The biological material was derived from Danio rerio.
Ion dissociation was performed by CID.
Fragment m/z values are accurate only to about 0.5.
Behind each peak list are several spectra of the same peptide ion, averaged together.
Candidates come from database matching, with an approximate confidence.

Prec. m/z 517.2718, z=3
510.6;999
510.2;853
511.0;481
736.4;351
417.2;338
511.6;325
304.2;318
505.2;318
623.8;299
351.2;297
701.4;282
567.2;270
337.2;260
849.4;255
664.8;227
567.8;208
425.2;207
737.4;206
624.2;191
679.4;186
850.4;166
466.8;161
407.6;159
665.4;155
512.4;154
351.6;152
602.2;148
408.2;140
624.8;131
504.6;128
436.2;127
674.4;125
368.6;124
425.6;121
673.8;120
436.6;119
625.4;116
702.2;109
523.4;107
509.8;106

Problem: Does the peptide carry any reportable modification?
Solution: No, none to report.

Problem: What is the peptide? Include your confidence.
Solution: FDGGQPVIGYVLER [confident, 99%]

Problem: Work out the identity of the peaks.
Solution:
  736.4 y6
  417.2 y3
  304.2 y2
  505.2 b5
  623.8 b12^2
  351.2 b7^2
  701.4 b7
  567.2 b11^2
  849.4 y7
  425.2 y7^2
  737.4 y6 M+1
  679.4 y5
  850.4 y7 M+1
  602.2 b6
  408.2 b8^2
  436.2 b9^2
  523.4 y9^2